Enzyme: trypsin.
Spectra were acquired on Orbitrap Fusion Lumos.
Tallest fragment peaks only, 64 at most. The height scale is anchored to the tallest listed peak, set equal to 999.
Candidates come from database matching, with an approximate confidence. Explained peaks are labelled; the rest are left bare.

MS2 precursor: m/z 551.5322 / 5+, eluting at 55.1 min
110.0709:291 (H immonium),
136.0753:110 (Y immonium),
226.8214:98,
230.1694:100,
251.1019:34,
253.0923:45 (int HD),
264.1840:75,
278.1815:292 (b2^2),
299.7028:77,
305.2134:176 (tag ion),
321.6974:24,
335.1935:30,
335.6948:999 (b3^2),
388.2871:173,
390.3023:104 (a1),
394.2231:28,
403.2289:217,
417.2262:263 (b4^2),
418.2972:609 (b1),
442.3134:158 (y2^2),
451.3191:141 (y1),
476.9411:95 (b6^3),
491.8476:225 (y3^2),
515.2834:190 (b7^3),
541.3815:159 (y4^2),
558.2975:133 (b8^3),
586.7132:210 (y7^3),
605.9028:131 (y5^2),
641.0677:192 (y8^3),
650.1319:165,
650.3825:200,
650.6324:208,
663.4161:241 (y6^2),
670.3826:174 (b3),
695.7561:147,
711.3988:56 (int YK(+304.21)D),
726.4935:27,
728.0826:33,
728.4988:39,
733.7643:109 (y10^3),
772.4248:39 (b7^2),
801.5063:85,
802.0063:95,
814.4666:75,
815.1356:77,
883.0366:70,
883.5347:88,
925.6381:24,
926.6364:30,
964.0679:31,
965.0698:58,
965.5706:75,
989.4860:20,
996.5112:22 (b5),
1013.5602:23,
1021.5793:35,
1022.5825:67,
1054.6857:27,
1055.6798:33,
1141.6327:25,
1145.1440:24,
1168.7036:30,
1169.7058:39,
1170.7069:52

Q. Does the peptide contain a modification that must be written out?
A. Affirmative: a TMTpro tag on the N-terminus, a TMTpro tag on K6, a TMTpro tag on K11 and a TMTpro tag on K12.

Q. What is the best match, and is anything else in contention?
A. (+304.21)-LHDYYK(+304.21)DEVVK(+304.21)K(+304.21)
How sure: firm
Could also be: none found

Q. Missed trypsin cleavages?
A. 2 missed: after K6 and K11.

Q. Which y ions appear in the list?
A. y1, y2, y3, y4, y5, y6, y7, y8 and y10.

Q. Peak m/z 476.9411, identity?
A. The ion b6^3 accounts for m/z 476.9411: the first 6 residues (LHDYYK), charge 3+.